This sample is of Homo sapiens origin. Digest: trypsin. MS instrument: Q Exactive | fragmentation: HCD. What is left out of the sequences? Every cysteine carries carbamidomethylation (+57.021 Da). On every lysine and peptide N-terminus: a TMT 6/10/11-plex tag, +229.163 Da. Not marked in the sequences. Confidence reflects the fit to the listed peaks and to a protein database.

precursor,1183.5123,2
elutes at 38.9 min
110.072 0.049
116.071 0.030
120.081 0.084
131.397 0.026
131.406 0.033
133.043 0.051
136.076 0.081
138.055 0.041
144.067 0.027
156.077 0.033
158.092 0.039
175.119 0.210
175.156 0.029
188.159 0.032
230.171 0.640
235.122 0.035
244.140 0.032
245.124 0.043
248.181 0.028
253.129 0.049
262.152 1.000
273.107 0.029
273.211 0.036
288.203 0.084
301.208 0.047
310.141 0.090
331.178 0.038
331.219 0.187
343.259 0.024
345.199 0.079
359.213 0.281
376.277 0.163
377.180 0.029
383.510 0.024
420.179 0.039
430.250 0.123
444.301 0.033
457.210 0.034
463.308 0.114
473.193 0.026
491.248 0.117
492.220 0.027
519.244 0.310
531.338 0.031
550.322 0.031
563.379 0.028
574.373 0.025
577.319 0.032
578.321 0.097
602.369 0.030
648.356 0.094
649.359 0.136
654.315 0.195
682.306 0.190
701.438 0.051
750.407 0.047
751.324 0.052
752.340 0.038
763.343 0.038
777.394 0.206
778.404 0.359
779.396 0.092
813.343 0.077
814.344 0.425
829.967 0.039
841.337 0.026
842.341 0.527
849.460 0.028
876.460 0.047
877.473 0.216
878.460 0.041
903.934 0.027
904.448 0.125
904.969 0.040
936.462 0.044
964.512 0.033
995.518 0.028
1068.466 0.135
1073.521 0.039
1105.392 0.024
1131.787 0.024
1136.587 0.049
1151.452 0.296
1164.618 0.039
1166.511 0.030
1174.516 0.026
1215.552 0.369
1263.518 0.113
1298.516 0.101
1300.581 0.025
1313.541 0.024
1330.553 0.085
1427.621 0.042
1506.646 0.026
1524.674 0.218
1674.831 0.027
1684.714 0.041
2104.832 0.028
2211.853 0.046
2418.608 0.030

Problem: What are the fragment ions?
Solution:
120.081	Imm-F
133.043	Imm-C(cam)
136.076	Imm-Y
158.092	y1-NH3
175.119	y1
230.171	tag ion
244.140	y2-H2O
245.124	y2-NH3
262.152	y2
310.141	int. PPD
331.219	a1
359.213	b1
377.180	y3
457.210	int. PPDF
491.248	a2
519.244	b2
654.315	a3
682.306	b3
813.343	y6
814.344	a4
842.341	b4
1068.466	y9
1151.452	b7
1174.516	prec-H2O^2
1215.552	y10
1298.516	b8
1313.541	y11-NH3
1330.553	y11
1427.621	y12
1506.646	y13-H2O
1524.674	y13
1684.714	y14
2104.832	b15

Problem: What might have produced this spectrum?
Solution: ECYCPPDFPSALYCDSR
Confidence: 99%

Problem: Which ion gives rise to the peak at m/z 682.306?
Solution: The ion observed at m/z 682.306 is b3. It represents the first 3 residues (ECY), charge 1+.

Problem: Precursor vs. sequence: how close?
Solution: Against the calculated m/z of 1183.5081, the error is +3.6 ppm.

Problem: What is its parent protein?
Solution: Prolargin (PRELP, P51888), residues 76 to 92.